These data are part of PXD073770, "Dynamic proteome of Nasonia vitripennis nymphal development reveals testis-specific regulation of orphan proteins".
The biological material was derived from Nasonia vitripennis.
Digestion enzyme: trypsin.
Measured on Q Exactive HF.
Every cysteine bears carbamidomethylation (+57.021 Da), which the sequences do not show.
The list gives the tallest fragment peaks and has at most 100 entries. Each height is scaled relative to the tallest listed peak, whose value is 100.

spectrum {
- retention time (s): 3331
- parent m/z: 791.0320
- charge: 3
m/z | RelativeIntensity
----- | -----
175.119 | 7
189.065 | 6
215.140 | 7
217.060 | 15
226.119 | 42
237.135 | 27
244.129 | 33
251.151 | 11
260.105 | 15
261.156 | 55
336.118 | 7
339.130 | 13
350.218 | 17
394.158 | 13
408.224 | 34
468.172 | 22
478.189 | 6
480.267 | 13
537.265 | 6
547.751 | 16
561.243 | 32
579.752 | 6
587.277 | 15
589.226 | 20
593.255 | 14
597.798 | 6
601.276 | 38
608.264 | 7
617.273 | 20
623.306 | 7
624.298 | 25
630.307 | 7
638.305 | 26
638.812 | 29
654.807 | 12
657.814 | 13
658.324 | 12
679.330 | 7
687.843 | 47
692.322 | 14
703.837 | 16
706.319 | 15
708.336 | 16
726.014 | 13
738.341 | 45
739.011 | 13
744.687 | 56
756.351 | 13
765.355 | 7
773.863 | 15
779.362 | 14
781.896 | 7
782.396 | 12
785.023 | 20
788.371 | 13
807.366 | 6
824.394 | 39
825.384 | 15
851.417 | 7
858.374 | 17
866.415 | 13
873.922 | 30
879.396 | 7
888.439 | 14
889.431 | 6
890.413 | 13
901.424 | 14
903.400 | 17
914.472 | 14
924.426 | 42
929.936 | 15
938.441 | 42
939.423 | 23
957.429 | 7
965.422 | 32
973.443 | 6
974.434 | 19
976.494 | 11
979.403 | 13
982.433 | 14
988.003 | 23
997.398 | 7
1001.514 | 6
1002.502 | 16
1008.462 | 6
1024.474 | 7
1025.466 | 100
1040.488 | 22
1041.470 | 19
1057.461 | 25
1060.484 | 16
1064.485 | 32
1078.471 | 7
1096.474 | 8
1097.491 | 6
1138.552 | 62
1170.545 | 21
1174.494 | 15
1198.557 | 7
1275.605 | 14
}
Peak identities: nothing assigned
Putative peptide: none found